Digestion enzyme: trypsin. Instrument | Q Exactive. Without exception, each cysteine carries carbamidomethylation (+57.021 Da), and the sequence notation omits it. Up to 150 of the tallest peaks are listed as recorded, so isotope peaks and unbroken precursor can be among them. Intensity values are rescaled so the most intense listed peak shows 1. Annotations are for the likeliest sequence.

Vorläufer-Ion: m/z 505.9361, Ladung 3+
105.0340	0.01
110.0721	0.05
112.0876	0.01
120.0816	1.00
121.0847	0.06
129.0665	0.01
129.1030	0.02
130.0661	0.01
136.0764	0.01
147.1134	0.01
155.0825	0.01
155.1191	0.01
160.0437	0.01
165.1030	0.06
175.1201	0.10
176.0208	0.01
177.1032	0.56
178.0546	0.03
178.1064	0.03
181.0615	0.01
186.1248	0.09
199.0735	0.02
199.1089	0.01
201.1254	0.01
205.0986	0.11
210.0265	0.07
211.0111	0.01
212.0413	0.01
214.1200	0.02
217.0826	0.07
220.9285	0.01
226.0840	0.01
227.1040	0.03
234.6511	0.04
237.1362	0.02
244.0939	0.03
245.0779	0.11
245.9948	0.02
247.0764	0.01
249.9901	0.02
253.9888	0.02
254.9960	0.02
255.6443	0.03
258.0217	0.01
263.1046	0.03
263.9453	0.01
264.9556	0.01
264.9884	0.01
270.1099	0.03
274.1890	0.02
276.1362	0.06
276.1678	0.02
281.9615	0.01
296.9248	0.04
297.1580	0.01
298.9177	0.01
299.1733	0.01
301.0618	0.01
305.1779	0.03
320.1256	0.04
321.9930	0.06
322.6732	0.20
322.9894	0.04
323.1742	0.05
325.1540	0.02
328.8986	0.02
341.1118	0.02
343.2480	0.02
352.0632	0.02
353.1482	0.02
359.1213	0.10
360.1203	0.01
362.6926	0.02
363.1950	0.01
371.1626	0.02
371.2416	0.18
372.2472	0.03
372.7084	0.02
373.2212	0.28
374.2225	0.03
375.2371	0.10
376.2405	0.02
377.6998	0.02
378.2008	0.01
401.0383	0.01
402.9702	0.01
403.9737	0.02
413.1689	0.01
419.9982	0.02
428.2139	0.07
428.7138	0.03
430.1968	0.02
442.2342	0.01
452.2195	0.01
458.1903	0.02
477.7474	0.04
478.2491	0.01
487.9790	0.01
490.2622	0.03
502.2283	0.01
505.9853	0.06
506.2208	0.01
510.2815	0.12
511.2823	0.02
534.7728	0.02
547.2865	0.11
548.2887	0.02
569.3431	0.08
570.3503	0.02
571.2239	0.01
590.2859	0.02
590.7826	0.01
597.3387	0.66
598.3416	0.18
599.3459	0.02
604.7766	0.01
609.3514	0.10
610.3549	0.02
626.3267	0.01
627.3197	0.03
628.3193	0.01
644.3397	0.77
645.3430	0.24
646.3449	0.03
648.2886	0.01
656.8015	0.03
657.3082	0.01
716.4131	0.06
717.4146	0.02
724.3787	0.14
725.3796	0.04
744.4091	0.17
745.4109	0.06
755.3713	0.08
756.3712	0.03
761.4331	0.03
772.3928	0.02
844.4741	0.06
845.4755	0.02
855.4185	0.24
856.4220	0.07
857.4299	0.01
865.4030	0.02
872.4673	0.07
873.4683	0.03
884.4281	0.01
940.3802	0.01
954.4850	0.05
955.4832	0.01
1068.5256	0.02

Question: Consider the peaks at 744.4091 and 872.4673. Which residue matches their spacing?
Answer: Gap: 128.0582 | Match: glutamine (Q) | Residue mass: 128.0586

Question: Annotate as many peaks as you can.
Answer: 112.0876 = Imm-R-NH3 | 120.0816 = Imm-F | 121.0847 = Imm-F isotope | 155.0825 = PG internal | 175.1201 = y1 | 186.1248 = b3++ | 199.0735 = DT-H2O internal | 199.1089 = PE-CO internal | 201.1254 = TV internal | 217.0826 = DT internal | 227.1040 = PE internal | 234.6511 = b4++ | 270.1099 = PGD internal | 274.1890 = y2 | 276.1362 = FQ internal | 299.1733 = b5++ | 322.6732 = y6++ | 323.1742 = y6++ isotope | 343.2480 = a3 | 371.2416 = b3 | 372.2472 = b3 isotope | 372.7084 = b6++ | 375.2371 = y3 | 376.2405 = y3 isotope | 377.6998 = y7-H2O++ | 378.2008 = y7-H2O++ isotope | 490.2622 = y4 | 547.2865 = y5 | 548.2887 = y5 isotope | 569.3431 = a5 | 570.3503 = a5 isotope | 597.3387 = b5 | 598.3416 = b5 isotope | 599.3459 = b5 2nd isotope | 626.3267 = y6-H2O | 644.3397 = y6 | 645.3430 = y6 isotope | 646.3449 = y6 2nd isotope | 716.4131 = a6 | 717.4146 = a6 isotope | 744.4091 = b6 | 745.4109 = b6 isotope | 755.3713 = y7-NH3 | 756.3712 = y7-NH3 isotope | 772.3928 = y7 | 844.4741 = a7 | 845.4755 = a7 isotope | 872.4673 = b7 | 873.4683 = b7 isotope

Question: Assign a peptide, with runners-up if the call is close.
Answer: RTLPEFQPGDTVR
Conf.: 0.99
Further peaks fit a co-eluting peptide: GFDENVMDVHPTR (3+, m/z 506.23): 205.0986 = b2 | 276.1678 = y2 | 320.1256 = b3 | 373.2212 = y3 | 510.2815 = y4 | 609.3514 = y5 | 724.3787 = y6 | 855.4185 = y7 | 954.4850 = y8 | 1068.5256 = y9